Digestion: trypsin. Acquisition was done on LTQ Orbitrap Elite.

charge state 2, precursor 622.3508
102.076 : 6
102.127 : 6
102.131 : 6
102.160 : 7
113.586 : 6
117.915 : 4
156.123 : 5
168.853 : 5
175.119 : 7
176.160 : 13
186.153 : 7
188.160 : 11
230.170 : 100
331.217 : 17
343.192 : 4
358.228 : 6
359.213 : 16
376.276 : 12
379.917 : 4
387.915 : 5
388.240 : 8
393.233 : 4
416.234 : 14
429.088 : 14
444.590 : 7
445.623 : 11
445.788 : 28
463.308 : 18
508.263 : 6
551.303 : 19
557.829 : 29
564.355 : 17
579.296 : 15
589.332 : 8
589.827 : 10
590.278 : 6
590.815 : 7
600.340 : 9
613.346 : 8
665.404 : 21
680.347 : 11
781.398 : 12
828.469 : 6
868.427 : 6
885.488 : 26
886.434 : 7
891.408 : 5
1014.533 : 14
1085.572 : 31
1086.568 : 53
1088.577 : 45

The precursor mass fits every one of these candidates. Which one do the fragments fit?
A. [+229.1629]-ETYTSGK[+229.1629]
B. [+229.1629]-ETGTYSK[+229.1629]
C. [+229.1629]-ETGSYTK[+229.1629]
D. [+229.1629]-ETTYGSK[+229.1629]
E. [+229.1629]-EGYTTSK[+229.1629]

Answer E: [+229.1629]-EGYTTSK[+229.1629].

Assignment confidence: 99%
Marked peaks:
230.170,cleaved tag
885.488,y(6)
665.404,y(4)
551.303,a(3)
463.308,y(2)
564.355,y(3)
331.217,a(1)
359.213,b(1)
579.296,b(3)
416.234,b(2)
376.276,y(1)
781.398,b(5)
680.347,b(4)
613.346,p-H2O^2+
388.240,a(2)
868.427,b(6)
828.469,y(5)